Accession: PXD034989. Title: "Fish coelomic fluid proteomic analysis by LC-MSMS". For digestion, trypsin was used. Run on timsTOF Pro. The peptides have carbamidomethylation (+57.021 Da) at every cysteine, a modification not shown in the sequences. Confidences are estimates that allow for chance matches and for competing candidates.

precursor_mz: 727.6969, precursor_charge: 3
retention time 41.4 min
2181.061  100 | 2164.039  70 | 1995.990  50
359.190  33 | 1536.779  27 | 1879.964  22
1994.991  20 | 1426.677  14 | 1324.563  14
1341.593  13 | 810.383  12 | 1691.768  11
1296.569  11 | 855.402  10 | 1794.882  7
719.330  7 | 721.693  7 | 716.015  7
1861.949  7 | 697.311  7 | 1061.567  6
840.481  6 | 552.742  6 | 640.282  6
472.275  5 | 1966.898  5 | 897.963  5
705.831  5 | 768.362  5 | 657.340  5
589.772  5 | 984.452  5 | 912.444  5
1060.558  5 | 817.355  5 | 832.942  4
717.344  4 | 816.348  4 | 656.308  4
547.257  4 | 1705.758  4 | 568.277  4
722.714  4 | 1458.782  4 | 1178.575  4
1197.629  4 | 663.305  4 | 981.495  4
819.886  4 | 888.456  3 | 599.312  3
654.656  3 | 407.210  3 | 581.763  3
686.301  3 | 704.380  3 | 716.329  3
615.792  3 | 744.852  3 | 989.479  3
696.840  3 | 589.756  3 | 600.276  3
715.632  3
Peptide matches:
1. WDSQKPQNHGYIPSALPDK: almost certain, 99%
Modifications: none
Chemical formula: C98H145N27O30
Calculated monoisotopic mass: 2180.0651 Da
Mass error: +1.7 ppm
Intensity explained: 50%
Cleavages seen: 11 of 18
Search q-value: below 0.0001
Ion assignments: 359.190 (y3), 472.275 (y4), 552.742 (b9-NH3 2+), 589.772 (b10 2+), 599.312 (y11 2+), 719.330 (b12-NH3 2+), 721.693 (precursor-H2O 3+), 819.886 (b14 2+), 832.942 (y15 2+), 840.481 (y8), 855.402 (b15 2+), 888.456 (y16-NH3 2+), 984.452 (b8), 989.479 (y18-NH3 2+), 1060.558 (y10), 1197.629 (y11), 1324.563 (b11-NH3), 1341.593 (b11), 1536.779 (y14), 1861.949 (y17-H2O), 1879.964 (y17), 1994.991 (y18), 2181.061 (precursor)